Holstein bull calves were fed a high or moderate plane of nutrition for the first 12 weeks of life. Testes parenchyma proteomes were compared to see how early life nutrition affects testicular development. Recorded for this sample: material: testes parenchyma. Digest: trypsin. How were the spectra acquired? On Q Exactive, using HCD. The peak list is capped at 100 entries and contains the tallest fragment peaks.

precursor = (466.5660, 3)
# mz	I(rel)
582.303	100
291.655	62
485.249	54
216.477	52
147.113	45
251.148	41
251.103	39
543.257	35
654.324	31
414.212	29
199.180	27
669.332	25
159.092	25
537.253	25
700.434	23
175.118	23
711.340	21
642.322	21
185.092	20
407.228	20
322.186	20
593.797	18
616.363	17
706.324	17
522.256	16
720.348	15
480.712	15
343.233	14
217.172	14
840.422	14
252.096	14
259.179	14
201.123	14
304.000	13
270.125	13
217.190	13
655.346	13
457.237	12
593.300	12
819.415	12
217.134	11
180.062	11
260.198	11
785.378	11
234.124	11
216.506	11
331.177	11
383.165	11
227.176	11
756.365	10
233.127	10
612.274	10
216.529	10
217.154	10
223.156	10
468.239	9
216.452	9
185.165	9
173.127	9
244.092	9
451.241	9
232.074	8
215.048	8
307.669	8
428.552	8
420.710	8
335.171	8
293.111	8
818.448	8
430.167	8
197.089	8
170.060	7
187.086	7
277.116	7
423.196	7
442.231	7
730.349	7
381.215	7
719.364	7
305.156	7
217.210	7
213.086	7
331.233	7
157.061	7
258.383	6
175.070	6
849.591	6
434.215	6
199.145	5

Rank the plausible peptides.
LHYEVSSPYFR
Estimated probability: 0.99

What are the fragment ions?
175.118 [y1] | 223.156 [a2] | 251.148 [b2] | 291.655 [y4^2] | 305.156 [y2-NH3] | 322.186 [y2] | 335.171 [y5^2] | 414.212 [b3] | 485.249 [y3] | 543.257 [b4] | 582.303 [y4] | 642.322 [b5] | 669.332 [y5] | 711.340 [b6-H2O] | 756.365 [y6]

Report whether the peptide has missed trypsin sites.
No, none.

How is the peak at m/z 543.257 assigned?
The peak at m/z 543.257 is the ion b4, which here means the first 4 residues (LHYE), charge 1+.